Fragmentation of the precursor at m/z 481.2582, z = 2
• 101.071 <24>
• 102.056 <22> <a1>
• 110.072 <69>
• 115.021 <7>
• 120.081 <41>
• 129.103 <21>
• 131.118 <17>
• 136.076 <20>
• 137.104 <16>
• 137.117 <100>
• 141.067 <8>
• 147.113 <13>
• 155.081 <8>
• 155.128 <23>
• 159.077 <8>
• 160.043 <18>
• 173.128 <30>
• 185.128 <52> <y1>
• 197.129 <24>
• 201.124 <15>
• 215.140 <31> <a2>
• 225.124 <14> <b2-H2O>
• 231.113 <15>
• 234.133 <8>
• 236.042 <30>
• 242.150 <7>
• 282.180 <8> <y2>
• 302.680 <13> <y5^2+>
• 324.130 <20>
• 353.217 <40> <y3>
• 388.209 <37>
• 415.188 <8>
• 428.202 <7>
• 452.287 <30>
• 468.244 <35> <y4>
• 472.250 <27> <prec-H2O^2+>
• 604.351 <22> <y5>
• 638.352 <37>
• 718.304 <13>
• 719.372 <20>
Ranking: {"ELDK[Label:13C(6)15N(2)]DAPR[Label:13C(6)15N(4)]": "99%"}
Molecular formula: C27[13C]12H66N6[15N]6O15; Monoisotopic mass: 960.4995 Da; Precursor mass error: +2.4 ppm; Bonds covered: 5 of 7; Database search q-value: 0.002; Measured neutral mass: 960.502 Da; Residues whose order the peaks leave open: E1-D3

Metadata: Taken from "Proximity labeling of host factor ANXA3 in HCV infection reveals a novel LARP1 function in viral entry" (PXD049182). Experimental condition: organism: Homo sapiens; hepatitis C virus; strain: Huh7.5; material: cell lysate streptavidin pull-down; extract: biotinylated proteins, streptavidin enrichment, in-gel trypsin digest. Digest: trypsin. How were the spectra acquired? On Q Exactive, using HCD.